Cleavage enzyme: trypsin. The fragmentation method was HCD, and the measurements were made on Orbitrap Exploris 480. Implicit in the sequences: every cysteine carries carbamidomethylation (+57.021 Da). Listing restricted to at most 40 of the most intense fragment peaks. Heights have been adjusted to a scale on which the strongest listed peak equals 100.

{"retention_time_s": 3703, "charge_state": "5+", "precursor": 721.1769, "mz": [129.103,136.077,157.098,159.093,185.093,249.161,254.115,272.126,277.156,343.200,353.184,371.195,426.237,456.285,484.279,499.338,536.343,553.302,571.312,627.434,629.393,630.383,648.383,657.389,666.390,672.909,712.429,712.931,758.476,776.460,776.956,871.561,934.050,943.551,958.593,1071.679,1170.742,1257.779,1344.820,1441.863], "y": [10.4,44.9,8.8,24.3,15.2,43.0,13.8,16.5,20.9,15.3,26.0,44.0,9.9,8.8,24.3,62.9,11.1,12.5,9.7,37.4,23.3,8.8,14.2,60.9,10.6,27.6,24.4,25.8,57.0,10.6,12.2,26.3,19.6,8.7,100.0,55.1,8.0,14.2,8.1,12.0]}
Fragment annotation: {"y4": 499.338, "y5": 627.434, "y6": 758.476, "y7": 871.561, "y8": 958.593, "y9": 1071.679, "y9^2": 536.343, "y10": 1170.742, "y11": 1257.779, "y11^2": 629.393, "y12": 1344.820, "y12^2": 672.909, "y13": 1441.863, "y17^2": 934.050, "b2": 277.156, "y1-18": 129.103, "y13-18^2": 712.429, "y14-18^2": 776.460, "y14-17^2": 776.956, "a2": 249.161, "int. PS-28": 157.098, "int. PS": 185.093, "int. PSS-18": 254.115, "int. PSS": 272.126, "int. PSSV": 371.195, "int. LQPS": 426.237, "int. PSSVI": 484.279, "int. PSSVIS": 571.312, "immonium Y": 136.077, "immonium W": 159.093, "y13-18^2 13C": 712.931}
Potential peptides:
- IYMANVENTSYWLQPSLQPSSVISIMKPVRK with a sodium ion in place of a proton (+21.982 Da) (unlocalised): 0.40